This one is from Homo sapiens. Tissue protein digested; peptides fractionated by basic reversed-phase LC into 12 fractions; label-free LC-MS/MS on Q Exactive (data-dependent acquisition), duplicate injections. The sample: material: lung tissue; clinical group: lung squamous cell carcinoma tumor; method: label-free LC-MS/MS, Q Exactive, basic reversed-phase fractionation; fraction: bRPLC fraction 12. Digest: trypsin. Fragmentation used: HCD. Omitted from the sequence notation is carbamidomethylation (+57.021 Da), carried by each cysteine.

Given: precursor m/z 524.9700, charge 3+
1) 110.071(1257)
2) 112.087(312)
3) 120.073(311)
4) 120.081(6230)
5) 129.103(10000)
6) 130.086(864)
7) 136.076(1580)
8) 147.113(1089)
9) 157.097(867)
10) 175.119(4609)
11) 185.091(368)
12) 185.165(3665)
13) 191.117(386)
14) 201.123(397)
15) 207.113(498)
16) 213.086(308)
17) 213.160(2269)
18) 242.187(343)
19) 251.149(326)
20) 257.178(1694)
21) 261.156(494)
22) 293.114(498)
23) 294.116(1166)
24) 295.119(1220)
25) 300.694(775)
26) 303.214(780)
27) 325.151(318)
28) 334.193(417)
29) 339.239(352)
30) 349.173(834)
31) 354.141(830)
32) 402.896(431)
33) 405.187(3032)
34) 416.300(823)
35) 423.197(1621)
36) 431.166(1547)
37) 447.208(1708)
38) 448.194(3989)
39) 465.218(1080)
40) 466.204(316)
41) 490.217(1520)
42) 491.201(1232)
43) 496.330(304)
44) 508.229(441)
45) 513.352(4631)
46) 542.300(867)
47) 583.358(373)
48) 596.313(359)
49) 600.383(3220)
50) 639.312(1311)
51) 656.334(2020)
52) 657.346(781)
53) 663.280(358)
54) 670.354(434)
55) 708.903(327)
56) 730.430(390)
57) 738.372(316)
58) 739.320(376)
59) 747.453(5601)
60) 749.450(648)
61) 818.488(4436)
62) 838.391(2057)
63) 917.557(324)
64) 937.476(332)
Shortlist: {"(+43.01)-LKEQNVAFSPLKR": "good"}
Molecular formula: C70H117N21O20
Bonds covered: 10 of 12
Assignments: 175.119 = y1, 303.214 = y2, 416.300 = y3, 513.352 = y4, 257.178 = y4²⁺, 600.383 = y5, 300.694 = y5²⁺, 747.453 = y6, 818.488 = y7, 917.557 = y8, 708.903 = y12²⁺, 157.097 = b1, 542.300 = b4, 656.334 = b5, 496.330 = y4-NH3, 583.358 = y5-NH3, 730.430 = y6-NH3, 639.312 = b5-NH3, 738.372 = b6-NH3, 129.103 = a1, 185.091 = internal-SP, 242.187 = internal-LK, 339.239 = internal-PLK, 112.087 = imm R-NH3, 120.081 = imm F